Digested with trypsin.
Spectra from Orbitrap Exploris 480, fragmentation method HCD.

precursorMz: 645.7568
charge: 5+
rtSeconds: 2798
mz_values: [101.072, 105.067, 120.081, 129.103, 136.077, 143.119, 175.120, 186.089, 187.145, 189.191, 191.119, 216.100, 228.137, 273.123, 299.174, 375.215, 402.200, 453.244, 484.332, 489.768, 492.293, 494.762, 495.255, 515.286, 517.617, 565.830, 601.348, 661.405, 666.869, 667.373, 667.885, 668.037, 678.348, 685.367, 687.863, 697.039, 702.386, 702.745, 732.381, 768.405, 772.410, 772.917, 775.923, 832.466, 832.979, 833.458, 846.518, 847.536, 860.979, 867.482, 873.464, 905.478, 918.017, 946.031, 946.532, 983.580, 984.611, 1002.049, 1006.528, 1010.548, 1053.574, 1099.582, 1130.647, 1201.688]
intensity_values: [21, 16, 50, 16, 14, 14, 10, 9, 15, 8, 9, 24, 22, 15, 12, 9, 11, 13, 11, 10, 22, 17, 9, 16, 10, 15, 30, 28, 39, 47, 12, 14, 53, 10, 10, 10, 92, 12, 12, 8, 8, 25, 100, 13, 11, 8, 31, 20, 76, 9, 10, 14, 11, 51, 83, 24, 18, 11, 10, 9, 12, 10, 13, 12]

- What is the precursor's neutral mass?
  Neutral mass = 5 × (m/z − 1.00728) = 3223.748 Da.

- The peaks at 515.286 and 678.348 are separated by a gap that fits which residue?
  Between the peaks lies a gap of 163.062, matching tyrosine (Y), for which the residue mass is 163.063.

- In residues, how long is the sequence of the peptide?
  It has 29 residues.

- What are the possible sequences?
  SGKELYVQTLSQGLGLFAMAFHGKPILYR
Conf.: high

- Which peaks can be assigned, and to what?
  175.12 is y1; 661.41 is y5; 846.52 is y7; 983.58 is y8; 492.29 is y8^2; 1130.65 is y9; 565.83 is y9^2; 1201.69 is y10; 601.35 is y10^2; 666.87 is y11^2; 702.39 is y12^2; 775.92 is y13^2; 517.62 is y13^3; 832.47 is y14^2; 860.98 is y15^2; 946.03 is y17^2; 1053.57 is y19^2; 402.20 is b4; 515.29 is b5; 678.35 is b6; 905.48 is b8; 453.24 is b8^2; 1006.53 is b9; 494.76 is b9-18^2; 495.26 is b9-17^2; 772.41 is b15-18^2; 186.09 is QG internal; 216.10 is SQ internal; 228.14 is VQ internal; 273.12 is SQG internal; 299.17 is QGL internal; 101.07 is imm(Q); 120.08 is imm(F); 136.08 is imm(Y); 667.37 is y11^2 iso1; 946.53 is y17^2 iso1

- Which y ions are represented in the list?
  y1, y5, y7, y8, y9, y10, y11, y12, y13, y14, y15, y17 and y19.

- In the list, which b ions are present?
  b4, b5, b6, b8 and b9.

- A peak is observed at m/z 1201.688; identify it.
  The peak at m/z 1201.688 is the ion y10, which here means the last 10 residues (AFHGKPILYR), charge 1+.